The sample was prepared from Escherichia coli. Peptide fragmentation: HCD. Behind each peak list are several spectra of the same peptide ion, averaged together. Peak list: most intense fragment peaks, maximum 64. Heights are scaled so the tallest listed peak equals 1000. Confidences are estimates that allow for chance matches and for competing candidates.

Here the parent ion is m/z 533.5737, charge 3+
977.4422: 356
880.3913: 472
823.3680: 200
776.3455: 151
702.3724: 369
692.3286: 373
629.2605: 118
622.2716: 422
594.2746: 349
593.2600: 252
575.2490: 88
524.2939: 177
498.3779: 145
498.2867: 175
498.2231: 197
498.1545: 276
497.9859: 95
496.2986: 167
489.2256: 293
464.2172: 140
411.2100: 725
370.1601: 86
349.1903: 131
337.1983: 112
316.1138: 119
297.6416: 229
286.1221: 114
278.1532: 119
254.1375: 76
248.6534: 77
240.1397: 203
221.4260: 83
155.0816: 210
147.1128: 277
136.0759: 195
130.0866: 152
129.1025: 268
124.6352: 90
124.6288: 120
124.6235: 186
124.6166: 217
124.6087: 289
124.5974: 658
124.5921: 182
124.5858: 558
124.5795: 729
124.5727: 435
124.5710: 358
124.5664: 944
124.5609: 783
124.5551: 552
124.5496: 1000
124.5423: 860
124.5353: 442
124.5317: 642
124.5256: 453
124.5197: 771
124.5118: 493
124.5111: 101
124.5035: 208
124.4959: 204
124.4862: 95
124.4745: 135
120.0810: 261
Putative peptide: GRS(ph)QLPGMVEDAMK, probability 0.99
Bonds covered: 9 of 13 | Protein match: S-(hydroxymethyl)glutathione dehydrogenase (frmA, P25437) | Organism: Escherichia coli | Stretches of unproven order: G1-L5
Ions assigned:
y1-H2O 129.1025
y1-NH3 130.0866
y1 147.1128
y2 278.1532
int PGM 286.1221
int EDA 316.1138
y3 349.1903
b4-H3PO4 411.2100
y4 464.2172
y9++ 489.2256
b5-H3PO4 524.2939
y5-H2O 575.2490
y5 593.2600
a5 594.2746
b5 622.2716
int PGMVED 629.2605
y6 692.3286
b7 776.3455
y7 823.3680
y8 880.3913
y9 977.4422